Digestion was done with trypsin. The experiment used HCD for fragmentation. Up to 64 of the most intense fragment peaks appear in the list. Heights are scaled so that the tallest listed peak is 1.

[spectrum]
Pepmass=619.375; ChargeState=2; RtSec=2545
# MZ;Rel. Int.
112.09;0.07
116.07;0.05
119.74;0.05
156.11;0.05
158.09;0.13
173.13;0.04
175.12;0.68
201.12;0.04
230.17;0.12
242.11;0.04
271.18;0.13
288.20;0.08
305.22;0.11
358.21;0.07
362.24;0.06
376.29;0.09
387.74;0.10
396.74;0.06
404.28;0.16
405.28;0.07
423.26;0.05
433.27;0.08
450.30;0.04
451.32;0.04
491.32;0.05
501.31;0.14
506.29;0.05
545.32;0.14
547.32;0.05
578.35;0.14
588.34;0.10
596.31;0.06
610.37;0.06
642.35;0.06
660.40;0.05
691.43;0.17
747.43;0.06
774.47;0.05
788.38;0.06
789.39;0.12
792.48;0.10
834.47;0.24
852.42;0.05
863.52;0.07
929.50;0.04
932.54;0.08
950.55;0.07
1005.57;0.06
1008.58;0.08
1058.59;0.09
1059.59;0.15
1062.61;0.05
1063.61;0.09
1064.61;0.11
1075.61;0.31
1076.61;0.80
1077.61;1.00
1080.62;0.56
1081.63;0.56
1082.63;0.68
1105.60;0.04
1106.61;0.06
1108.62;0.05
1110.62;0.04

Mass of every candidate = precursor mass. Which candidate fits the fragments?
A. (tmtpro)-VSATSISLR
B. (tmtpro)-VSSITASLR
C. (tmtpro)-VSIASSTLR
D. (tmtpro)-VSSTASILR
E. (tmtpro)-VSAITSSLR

The answer is (tmtpro)-VSSITASLR, option B. Match counts for b and y ions: 8 for A, 13 for B, 7 for C, 9 for D and 8 for E.

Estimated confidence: near certain, 99%
Peak assignments: Imm-R-NH3 112.09, y1-NH3 158.09, y1 175.12, y2-NH3 271.18, y2 288.20, cleaved tag 305.22, y3-NH3 358.21, a1 376.29, b1 404.28, b2 491.32, y5 547.32, b3 578.35, parent-H2O 2+ 610.37, y6 660.40, b4 691.43, y7 747.43, b5-H2O 774.47, b5 792.48, y8 834.47, b6 863.52, b7-H2O 932.54, b7 950.55